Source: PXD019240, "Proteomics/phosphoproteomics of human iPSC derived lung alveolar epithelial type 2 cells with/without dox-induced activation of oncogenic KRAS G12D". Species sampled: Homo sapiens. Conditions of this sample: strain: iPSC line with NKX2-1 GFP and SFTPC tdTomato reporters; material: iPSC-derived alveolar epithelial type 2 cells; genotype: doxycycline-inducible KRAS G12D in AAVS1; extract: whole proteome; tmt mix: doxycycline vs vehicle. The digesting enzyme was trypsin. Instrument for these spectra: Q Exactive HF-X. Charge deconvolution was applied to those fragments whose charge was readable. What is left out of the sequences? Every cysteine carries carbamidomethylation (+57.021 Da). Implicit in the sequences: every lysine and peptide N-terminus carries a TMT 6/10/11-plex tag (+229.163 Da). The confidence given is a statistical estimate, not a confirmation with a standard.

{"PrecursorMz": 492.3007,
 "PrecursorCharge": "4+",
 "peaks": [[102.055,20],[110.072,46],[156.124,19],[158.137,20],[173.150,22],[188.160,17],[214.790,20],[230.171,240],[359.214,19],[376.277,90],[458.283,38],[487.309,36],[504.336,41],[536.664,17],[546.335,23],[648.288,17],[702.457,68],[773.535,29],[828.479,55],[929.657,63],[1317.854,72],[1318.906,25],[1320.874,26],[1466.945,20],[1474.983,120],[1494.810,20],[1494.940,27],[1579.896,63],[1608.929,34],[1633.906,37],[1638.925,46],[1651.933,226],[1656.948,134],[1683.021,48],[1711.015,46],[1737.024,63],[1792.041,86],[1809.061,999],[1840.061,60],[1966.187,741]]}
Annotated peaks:
y1 +K: 376.28
y5: 1318.91
y7^3 +CE: 536.66
b1 +E: 359.21
b3 +CE: 648.29
y2-H2O: 487.31
parent: 1966.19
imm(E): 102.06
cleaved tag: 230.17
Top candidate: ECEVKKEK (90%)
Molecular formula: C75[13C]16H156N16[15N]4O24S; Precursor mass error: -0.2 ppm; Intensity explained: 32%; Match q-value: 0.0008; From protein: Scaffold attachment factor B2 (SAFB2, Q14151); Species: Homo sapiens; Precursor neutral mass: 1965.174 Da; Residues whose order the peaks leave open: C2-E3, V4-E7